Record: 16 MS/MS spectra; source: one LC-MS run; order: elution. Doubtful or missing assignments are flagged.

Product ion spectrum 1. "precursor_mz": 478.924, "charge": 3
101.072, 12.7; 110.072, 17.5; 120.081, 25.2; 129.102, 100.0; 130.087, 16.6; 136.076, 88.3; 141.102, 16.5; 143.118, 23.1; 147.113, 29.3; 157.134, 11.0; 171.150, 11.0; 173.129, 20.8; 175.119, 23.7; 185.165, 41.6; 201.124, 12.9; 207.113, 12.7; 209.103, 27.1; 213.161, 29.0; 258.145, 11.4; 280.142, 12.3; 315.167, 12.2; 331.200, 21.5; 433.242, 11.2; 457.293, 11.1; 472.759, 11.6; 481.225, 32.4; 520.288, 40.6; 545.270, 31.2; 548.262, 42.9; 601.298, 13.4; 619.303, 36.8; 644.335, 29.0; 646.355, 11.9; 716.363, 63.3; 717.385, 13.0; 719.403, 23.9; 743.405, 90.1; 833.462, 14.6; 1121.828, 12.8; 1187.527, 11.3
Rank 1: KLNISYPAN(deam)GTQK
Est. probability: 90%
Formula: C63H103N17O21 | Monoisotopic mass: 1433.7514 Da | Protein: Small ribosomal subunit protein eS6 (RPS6A, A0A1D8PL99) | Neutral mass: 1433.750 Da
Fragment ions:
* 101.072 = Imm-Q
* 129.102 = y1-H2O
* 130.087 = y1-NH3
* 136.076 = Imm-Y
* 147.113 = y1
* 258.145 = y2-NH3
* 315.167 = int NIS
* 433.242 = y4
* 548.262 = y5
* 601.298 = y6-H2O
* 619.303 = y6
* 716.363 = y7
* 719.403 = b6

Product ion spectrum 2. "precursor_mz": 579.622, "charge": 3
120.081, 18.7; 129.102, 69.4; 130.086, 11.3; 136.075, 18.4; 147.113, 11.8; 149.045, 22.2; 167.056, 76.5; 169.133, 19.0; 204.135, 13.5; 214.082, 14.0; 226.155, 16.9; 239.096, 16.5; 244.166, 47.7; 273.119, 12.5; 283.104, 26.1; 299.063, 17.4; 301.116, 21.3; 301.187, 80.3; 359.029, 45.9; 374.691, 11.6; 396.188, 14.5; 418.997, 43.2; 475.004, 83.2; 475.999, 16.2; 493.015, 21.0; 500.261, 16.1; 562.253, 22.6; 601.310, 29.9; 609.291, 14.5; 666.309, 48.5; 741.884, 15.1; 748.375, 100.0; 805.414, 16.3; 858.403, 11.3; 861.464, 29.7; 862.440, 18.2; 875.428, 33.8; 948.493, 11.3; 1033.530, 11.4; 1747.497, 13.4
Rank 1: FKELNENPVSYD(cam)PK
Est. probability: 35%
Neutral mass: 1735.844 Da
Fragment ions:
* 120.081 = Imm-F
* 129.102 = y1-H2O
* 130.086 = y1-NH3
* 136.075 = Imm-Y
* 147.113 = y1
* 226.155 = y2-H2O
* 244.166 = y2
* 562.253 = y4-NH3
* 666.309 = y5
* 858.403 = b7-NH3
* 862.440 = y7
* 875.428 = b7

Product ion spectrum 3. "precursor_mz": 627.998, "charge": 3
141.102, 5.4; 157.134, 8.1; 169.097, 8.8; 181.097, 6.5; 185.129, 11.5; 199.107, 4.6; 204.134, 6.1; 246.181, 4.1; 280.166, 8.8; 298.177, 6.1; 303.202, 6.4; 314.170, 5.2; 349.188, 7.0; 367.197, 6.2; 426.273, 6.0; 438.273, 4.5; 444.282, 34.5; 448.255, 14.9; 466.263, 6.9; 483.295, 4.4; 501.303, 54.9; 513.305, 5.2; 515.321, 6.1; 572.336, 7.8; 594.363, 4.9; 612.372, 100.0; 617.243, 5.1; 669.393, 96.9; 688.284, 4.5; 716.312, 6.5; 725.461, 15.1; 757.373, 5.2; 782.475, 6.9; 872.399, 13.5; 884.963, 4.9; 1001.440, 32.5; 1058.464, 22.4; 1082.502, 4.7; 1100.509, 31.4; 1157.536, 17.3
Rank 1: IAEAKDEDE(cam)VIPAPTVK
Est. probability: 55%
Not ruled out: IAEAKDEDEVIPAPTVK(cam), probability 15%
The site of the modification is ambiguous.
Neutral mass: 1880.972 Da
Fragment ions, taking the likeliest candidate:
* 141.102 = int PA-CO
* 157.134 = a2
* 169.097 = int PA
* 181.097 = int PT-H2O
* 185.129 = b2
* 199.107 = int PT
* 246.181 = y2
* 298.177 = y6-NH3++
* 314.170 = b3
* 367.197 = b4-H2O
* 426.273 = y4-H2O
* 444.282 = y4
* 466.263 = int PAPTV
* 513.305 = b5
* 515.321 = y5
* 594.363 = y6-H2O
* 612.372 = y6
* 725.461 = y7
* 757.373 = b7
* 872.399 = b8
* 884.963 = y16++
* 1058.464 = b9
* 1157.536 = b10

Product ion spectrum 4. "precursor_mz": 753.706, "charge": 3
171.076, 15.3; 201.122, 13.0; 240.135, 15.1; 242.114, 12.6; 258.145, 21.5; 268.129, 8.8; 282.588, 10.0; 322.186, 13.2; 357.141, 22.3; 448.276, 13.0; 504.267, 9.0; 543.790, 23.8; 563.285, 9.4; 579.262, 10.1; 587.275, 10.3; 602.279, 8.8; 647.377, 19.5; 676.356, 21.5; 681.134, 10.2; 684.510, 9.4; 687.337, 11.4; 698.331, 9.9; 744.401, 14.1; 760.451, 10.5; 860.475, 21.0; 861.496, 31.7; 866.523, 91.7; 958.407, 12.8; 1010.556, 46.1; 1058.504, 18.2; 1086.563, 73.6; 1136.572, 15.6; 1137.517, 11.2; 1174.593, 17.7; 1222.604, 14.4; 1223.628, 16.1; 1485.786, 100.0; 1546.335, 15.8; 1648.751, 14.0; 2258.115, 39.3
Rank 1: (fo)-AAADAGKTEDKSPEAITADLEK
Est. probability: 40%
Neutral mass: 2258.096 Da
Fragment ions:
* 171.076 = b2
* 242.114 = b3
* 258.145 = y2-H2O
* 357.141 = b4
* 504.267 = y4
* 543.790 = y10++
* 587.275 = b12++
* 676.356 = y6
* 860.475 = y8
* 958.407 = b10
* 1086.563 = y10

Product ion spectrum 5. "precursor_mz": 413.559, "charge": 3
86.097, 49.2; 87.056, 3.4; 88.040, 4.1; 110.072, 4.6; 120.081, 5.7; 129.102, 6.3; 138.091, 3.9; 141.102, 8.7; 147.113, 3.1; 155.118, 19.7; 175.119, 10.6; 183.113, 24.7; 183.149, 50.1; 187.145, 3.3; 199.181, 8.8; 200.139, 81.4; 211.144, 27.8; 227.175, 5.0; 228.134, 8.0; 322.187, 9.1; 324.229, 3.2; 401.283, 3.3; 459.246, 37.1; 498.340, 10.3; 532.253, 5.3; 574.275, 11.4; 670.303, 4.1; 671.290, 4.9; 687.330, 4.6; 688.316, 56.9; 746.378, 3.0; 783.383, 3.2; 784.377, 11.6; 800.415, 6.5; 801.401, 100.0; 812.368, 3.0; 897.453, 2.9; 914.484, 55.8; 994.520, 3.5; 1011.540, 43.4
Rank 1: NLPLLNN(deam)HFR
Est. probability: 98%
Formula: C56H87N17O15 | Monoisotopic mass: 1237.6568 Da | Protein: Large ribosomal subunit protein eL13 (RPL13, O59931) | Neutral mass: 1237.655 Da
Fragment ions:
* 86.097 = Imm-L/I
* 87.056 = a1
* 110.072 = Imm-H
* 120.081 = Imm-F
* 175.119 = y1
* 183.149 = int LP-CO
* 199.181 = int LL-CO
* 200.139 = a2
* 211.144 = int LP
* 227.175 = int LL
* 228.134 = b2
* 322.187 = y2
* 324.229 = int LPL
* 459.246 = y3
* 574.275 = y4
* 671.290 = y5-NH3
* 688.316 = y5
* 784.377 = y6-NH3
* 801.401 = y6
* 897.453 = y7-NH3
* 914.484 = y7
* 994.520 = y8-NH3
* 1011.540 = y8

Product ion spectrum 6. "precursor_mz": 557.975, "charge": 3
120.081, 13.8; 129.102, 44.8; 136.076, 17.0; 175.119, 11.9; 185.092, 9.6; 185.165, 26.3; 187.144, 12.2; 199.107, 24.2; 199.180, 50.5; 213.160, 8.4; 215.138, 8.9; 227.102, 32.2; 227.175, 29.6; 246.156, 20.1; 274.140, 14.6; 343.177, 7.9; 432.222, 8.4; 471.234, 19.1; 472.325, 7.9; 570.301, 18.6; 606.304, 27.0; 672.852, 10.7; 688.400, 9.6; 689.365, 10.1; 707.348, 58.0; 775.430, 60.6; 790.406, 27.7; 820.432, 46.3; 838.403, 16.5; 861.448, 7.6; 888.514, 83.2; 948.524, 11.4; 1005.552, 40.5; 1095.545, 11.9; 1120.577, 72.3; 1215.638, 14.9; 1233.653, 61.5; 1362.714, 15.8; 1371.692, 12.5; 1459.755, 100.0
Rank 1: no reliable match
Neutral mass: 1670.903 Da

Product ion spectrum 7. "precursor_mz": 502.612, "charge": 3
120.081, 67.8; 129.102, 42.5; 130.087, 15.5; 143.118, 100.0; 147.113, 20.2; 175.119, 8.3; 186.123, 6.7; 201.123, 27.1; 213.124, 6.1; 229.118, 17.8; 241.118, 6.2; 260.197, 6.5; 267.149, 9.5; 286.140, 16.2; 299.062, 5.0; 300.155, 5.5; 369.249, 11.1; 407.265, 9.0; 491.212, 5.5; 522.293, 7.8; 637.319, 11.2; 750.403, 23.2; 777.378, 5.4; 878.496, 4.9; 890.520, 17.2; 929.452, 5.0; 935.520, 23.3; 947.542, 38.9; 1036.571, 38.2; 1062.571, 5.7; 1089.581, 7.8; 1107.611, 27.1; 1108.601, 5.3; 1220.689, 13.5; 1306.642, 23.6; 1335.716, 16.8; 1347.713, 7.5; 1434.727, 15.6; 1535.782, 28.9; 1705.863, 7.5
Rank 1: (cam)-IDLATGKIDDFIK
Est. probability: 45%
Not ruled out: ID(cam)LATGKIDDFIK, probability 40%
The site of the modification is ambiguous.
Neutral mass: 1504.814 Da
Fragment ions, taking the likeliest candidate:
* 120.081 = Imm-F
* 129.102 = y1-H2O
* 130.087 = y1-NH3
* 143.118 = a1
* 147.113 = y1
* 186.123 = int GK
* 201.123 = int DL-CO
* 229.118 = int DL
* 260.197 = y2
* 286.140 = b2
* 300.155 = int DLA
* 407.265 = y3
* 491.212 = int IDDF
* 522.293 = y4
* 637.319 = y5
* 750.403 = y6
* 878.496 = y7
* 935.520 = y8
* 1036.571 = y9
* 1107.611 = y10
* 1220.689 = y11
* 1335.716 = y12

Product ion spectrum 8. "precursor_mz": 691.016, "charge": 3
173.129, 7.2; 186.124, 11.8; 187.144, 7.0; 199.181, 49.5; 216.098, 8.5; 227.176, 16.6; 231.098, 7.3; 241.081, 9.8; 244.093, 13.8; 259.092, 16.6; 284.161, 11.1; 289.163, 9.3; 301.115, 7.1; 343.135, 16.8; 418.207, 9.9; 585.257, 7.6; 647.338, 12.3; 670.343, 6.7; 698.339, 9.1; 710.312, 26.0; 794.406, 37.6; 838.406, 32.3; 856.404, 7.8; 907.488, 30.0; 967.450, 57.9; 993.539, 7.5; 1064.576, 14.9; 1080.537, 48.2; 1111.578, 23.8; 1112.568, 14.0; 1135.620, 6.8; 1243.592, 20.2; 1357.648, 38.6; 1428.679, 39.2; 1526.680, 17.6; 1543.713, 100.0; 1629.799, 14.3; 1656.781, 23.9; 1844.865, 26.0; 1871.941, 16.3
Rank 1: LISTIN(deam)ANYIEKYEENR
Est. probability: 90%
Formula: C91H143N23O32 | Monoisotopic mass: 2070.0269 Da | Protein: Large ribosomal subunit protein eL8B (RPL8B, Q5ANA1) | Neutral mass: 2070.026 Da
Fragment ions:
* 199.181 = a2
* 216.098 = int EN-CO
* 227.176 = b2
* 231.098 = int EE-CO
* 241.081 = int EE-H2O
* 244.093 = int EN
* 259.092 = int EE
* 289.163 = y2
* 301.115 = int N(deam)AN
* 418.207 = y3
* 710.312 = y5
* 838.406 = y6
* 967.450 = y7
* 1080.537 = y8
* 1243.592 = y9
* 1357.648 = y10
* 1428.679 = y11
* 1526.680 = y12-NH3
* 1543.713 = y12
* 1656.781 = y13
* 1844.865 = y15

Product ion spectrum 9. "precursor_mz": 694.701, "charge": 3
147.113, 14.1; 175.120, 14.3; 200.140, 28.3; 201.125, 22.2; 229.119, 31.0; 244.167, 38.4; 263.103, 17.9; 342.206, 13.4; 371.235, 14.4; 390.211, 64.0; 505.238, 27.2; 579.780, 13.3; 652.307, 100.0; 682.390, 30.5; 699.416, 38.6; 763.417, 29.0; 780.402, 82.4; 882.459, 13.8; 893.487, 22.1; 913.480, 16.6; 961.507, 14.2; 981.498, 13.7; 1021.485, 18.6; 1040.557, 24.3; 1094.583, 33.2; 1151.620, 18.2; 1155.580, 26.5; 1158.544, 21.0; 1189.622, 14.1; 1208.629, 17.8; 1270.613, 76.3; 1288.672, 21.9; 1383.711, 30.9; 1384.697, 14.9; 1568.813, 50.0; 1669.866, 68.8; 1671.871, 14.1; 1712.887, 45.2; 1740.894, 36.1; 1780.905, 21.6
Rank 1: not identified
Neutral mass: 2081.081 Da

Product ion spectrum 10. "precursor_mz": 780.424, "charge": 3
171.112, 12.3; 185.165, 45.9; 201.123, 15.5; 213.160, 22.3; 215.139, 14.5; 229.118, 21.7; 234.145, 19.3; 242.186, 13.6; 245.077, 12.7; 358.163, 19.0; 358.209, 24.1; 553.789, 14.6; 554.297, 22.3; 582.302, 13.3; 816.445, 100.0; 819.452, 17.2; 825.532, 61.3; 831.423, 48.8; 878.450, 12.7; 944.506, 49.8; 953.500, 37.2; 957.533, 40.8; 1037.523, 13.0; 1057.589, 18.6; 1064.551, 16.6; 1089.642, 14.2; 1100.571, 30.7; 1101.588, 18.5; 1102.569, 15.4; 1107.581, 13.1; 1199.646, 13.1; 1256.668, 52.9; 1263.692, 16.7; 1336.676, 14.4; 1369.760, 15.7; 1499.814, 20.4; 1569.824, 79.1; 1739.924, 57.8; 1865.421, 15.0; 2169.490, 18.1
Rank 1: VLGSATAGIAEIGVFHPVD(cam)TISK
Est. probability: 35%
Neutral mass: 2338.250 Da
Fragment ions:
* 171.112 = int LG
* 185.165 = a2
* 201.123 = int IS
* 213.160 = b2
* 215.139 = int TI
* 234.145 = y2
* 242.186 = a3
* 816.445 = y7
* 953.500 = y8
* 1100.571 = y9
* 1199.646 = y10
* 1256.668 = y11
* 1369.760 = y12
* 1569.824 = y14
* 1739.924 = y16

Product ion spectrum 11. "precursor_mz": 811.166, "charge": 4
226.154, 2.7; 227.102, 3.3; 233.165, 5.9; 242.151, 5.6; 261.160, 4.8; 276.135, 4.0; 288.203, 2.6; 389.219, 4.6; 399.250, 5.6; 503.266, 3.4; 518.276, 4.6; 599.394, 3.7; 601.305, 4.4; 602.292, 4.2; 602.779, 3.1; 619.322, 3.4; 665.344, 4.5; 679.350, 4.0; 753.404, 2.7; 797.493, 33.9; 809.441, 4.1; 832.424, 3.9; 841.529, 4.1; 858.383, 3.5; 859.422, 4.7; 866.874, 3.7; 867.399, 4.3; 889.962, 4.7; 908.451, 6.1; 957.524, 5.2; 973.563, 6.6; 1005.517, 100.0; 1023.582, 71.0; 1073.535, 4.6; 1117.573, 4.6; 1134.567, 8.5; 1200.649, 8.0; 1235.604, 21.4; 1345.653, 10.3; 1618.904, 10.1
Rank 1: ITTETHGSSTGQNSTM(ox)TLIQLPEPTTILPR as its M+1 isotope
Est. probability: 60%
Neutral mass: 3240.635 Da (M+1 peak)
Fragment ions:
* 399.250 = y7++
* 599.394 = y5
* 797.493 = y7
* 866.874 = b17-H2O++
* 1023.582 = y9

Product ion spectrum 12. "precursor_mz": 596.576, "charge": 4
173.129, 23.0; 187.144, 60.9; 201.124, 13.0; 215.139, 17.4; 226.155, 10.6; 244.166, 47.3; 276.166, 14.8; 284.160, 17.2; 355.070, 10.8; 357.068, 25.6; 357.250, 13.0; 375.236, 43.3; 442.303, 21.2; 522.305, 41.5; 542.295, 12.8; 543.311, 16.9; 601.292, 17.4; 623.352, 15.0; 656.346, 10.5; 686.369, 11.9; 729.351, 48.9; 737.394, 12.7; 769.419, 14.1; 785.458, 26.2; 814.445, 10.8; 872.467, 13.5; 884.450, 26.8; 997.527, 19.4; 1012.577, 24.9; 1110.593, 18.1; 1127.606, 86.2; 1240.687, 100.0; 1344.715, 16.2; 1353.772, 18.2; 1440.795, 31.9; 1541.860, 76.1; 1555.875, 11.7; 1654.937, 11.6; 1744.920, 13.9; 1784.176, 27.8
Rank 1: AN(deam)GTKQQITSIIDNLNKADLPK
Est. probability: 95%
Formula: C102H175N29O36 | Monoisotopic mass: 2382.2755 Da | Protein: Triosephosphate isomerase (TPI1, Q9P940) | Neutral mass: 2382.275 Da
Fragment ions:
* 173.129 = int SI-CO
* 187.144 = int IT-CO
* 201.124 = int SI
* 215.139 = int IT
* 226.155 = y2-H2O
* 244.166 = y2
* 357.250 = y3
* 543.311 = y5
* 601.292 = b6
* 686.369 = b13++
* 729.351 = b7
* 785.458 = y7
* 1012.577 = y9
* 1110.593 = y10-NH3
* 1127.606 = y10
* 1240.687 = y11
* 1353.772 = y12
* 1440.795 = y13
* 1541.860 = y14
* 1654.937 = y15

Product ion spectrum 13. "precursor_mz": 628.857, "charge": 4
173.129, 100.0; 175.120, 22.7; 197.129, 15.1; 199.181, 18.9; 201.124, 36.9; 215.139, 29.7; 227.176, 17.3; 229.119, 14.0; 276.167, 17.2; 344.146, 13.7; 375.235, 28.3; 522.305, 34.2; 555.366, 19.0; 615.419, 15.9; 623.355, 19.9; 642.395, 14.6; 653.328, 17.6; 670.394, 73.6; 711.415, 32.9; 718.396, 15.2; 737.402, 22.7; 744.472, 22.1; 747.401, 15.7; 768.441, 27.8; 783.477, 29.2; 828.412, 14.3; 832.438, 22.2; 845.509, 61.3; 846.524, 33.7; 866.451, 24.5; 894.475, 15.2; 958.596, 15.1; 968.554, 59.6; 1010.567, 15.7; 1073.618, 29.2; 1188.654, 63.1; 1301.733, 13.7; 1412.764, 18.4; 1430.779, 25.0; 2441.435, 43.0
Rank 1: TVARLELQGIELDDITELNIKK as its M+1 isotope
Est. probability: 99%
Formula: C110H191N29O37 | Monoisotopic mass: 2510.3956 Da | Protein: Mitochondrial 54S ribosomal protein YmL8 (MRPL8, Q59RQ4) | Neutral mass: 2511.399 Da (M+1 peak)
Fragment ions:
* 173.129 = a2
* 197.129 = int IT-H2O
* 201.124 = b2
* 215.139 = int IT
* 229.119 = int LD
* 344.146 = int LDD
* 615.419 = y5
* 642.395 = a6
* 670.394 = b6
* 744.472 = y6
* 783.477 = b7
* 845.509 = y7
* 958.596 = y8
* 968.554 = b9
* 1073.618 = y9
* 1188.654 = y10
* 1301.733 = y11
* 1412.764 = y12-H2O
* 1430.779 = y12

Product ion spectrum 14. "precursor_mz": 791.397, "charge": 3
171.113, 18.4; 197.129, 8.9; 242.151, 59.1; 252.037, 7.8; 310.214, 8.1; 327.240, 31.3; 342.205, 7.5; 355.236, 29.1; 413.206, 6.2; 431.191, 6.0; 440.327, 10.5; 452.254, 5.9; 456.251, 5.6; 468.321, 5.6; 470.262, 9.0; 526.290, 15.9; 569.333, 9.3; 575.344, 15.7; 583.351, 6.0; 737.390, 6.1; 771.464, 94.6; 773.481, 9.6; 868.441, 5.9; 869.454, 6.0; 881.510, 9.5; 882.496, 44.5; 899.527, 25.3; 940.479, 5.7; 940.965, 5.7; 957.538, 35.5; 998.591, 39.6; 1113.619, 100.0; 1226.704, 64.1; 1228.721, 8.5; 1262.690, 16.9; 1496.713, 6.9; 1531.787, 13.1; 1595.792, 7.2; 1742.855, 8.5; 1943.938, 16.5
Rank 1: VSQLNSFVDEDM(ox)LRNELFAK as its M+1 isotope
Est. probability: 50%
Neutral mass: 2371.169 Da (M+1 peak)
Fragment ions:
* 1496.713 = y12
* 1595.792 = y13
* 1742.855 = y14
* 1943.938 = y16

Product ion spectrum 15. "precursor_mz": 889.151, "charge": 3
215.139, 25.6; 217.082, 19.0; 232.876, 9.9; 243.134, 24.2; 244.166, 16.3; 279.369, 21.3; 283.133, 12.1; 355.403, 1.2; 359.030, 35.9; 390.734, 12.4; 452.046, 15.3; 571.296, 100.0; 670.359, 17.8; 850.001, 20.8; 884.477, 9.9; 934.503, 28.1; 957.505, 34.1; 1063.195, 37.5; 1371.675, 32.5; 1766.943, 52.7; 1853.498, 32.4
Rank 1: no peptide assigned
Neutral mass: 2664.431 Da

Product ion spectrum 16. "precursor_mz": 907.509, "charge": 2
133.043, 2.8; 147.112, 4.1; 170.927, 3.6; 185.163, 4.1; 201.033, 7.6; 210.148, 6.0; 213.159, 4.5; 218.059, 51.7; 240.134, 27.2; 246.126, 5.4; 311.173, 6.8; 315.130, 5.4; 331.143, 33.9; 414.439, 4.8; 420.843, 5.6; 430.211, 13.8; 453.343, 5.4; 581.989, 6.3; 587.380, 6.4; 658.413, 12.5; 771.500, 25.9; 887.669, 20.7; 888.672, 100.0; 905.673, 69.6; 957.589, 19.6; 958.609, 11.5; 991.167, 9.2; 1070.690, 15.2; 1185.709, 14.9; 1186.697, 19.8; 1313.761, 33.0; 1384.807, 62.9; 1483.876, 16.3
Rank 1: GC(cam)IVAQDLSVLALS(fo)IVK
Est. probability: 85%
Formula: C80H140N20O25S | Monoisotopic mass: 1813.0019 Da | Protein: Small ribosomal subunit protein eS6 (RPS6A, A0A1D8PL99) | Neutral mass: 1813.003 Da
Fragment ions:
* 133.043 = Imm-C(cam)
* 147.112 = y1
* 185.163 = int IV-CO
* 213.159 = int IV
* 218.059 = b2
* 315.130 = int AQD
* 331.143 = b3
* 430.211 = b4
* 587.380 = y5
* 658.413 = y6
* 771.500 = y7
* 957.589 = y9
* 1070.690 = y10
* 1185.709 = y11
* 1313.761 = y12
* 1384.807 = y13
* 1483.876 = y14

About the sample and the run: The sample was prepared from Candida albicans. Glass-bead lysis, then 12% SDS-PAGE with 8 gel fractions per lane and in-gel tryptic digestion. C18 nanoLC with a 92 min gradient on a Q Exactive, DDA top-10 HCD. Reinjections used exclusion lists of the most abundant peptides. Conditions of this sample: strain: T0; genotype: wild type; material: cells; medium: YPD; time: exponential phase (OD 1.0-1.5). Digestion: trypsin. Note that the instrument was Q Exactive.